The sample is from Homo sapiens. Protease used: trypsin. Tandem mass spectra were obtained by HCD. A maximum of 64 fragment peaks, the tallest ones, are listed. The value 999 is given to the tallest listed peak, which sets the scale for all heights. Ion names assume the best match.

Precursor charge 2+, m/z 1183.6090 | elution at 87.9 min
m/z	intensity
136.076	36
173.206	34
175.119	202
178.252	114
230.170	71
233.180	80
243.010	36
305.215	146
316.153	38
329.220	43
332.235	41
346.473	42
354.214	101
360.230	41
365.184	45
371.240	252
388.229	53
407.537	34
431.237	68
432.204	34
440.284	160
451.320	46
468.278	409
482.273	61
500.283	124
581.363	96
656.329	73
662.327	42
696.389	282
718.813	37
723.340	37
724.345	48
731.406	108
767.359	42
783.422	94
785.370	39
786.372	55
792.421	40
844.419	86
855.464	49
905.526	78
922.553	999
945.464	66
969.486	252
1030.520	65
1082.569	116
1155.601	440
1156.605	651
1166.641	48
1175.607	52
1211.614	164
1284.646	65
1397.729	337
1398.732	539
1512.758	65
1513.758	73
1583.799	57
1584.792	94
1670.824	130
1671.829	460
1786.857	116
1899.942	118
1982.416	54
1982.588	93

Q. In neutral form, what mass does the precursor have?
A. By the relation M = (m/z − 1.00728) × 2, M is 2365.203 Da.

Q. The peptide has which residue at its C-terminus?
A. That is arginine (R).

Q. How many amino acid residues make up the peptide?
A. The peptide has 18 residues.

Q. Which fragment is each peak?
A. 175.12 y1 +R | 371.24 y3 +PV | 500.28 y4 +E | 844.42 y7 +SQE | 945.46 y8 +T | 1155.60 y10 +PI | 1284.65 y11 +E | 1397.73 y12 +L | 1512.76 y13 +D | 1583.80 y14 +A | 1670.82 y15 +S | 468.28 b1 +[+304.2071]-Y | 581.36 b2 +I | 696.39 b3 +D | 783.42 b4 +S | 969.49 b6 +AD | 1082.57 b7 +L | 1211.61 b8 +E | 354.21 y3-NH3 | 482.27 y4-H2O | 440.28 a1 | 316.15 IDS internal | 656.33 PITSQE internal | 136.08 imm(Y) | 305.22 whole tag | 1398.73 y12 isotope | 1513.76 y13 isotope | 1584.79 y14 isotope

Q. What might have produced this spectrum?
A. [+304.2071]-YIDSADLEPITSQEEPVR [confident]

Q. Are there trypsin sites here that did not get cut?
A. No.

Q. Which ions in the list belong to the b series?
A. b1, b2, b3, b4, b6, b7 and b8.

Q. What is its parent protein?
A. CTP synthase 1 (CTPS1, P17812), residues 336 to 353.

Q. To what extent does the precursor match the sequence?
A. m/z calculated: 1183.6060. Resulting error: +2.6 ppm.